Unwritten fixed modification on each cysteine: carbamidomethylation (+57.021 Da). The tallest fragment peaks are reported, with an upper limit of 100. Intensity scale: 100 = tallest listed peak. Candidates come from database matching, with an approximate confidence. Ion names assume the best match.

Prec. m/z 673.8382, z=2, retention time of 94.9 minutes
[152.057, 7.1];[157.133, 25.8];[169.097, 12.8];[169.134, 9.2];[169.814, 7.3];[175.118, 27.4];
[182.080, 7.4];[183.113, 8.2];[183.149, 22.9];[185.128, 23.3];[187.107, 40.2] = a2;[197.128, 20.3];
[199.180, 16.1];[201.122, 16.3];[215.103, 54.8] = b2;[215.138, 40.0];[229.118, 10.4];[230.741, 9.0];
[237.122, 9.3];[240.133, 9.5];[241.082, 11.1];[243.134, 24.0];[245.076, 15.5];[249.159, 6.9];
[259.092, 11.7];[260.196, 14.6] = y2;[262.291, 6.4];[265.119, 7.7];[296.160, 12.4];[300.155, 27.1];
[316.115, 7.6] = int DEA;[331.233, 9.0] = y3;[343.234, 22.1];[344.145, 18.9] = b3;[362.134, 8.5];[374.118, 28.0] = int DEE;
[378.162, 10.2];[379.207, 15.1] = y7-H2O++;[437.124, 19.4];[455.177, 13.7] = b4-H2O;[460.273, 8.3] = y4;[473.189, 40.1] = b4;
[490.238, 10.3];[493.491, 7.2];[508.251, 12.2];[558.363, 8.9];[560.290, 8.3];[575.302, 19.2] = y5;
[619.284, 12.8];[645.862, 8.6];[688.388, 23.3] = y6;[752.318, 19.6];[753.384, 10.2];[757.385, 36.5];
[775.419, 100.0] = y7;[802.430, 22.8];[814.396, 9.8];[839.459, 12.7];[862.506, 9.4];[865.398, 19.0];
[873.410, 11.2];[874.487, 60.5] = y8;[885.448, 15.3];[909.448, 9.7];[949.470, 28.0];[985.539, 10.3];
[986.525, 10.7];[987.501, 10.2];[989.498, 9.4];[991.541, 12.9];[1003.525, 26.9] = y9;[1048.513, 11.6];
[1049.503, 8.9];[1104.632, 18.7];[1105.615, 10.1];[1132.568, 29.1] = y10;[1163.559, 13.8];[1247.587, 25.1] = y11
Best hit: VDEEVSLDEALK
Probability: 99%
Modifications: none; Formula: C57H95N13O24; Calculated monoisotopic mass: 1345.6613 Da; Share of listed intensity explained: 38%; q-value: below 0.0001; From protein: Type IV pilus assembly protein TapB (tapB, O67782); Protein positions: 163-174; Protein's organism: Aquifex aeolicus; Measured neutral mass: 1345.662 Da; Order not shown by the fragments: L11-K12

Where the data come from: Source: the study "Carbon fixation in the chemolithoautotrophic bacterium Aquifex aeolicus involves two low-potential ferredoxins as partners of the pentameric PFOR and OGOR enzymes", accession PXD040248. The analysed material came from Aquifex aeolicus. Conditions of this sample: strain: VF5; material: cells; medium: SME mineral medium with thiosulfate under H2/CO2; time: late exponential phase; extract: total protein extract (5% SDS), S-Trap digestion. Protein digestion was performed with trypsin. The mass spectrometer used was Q Exactive, with HCD as the fragmentation method.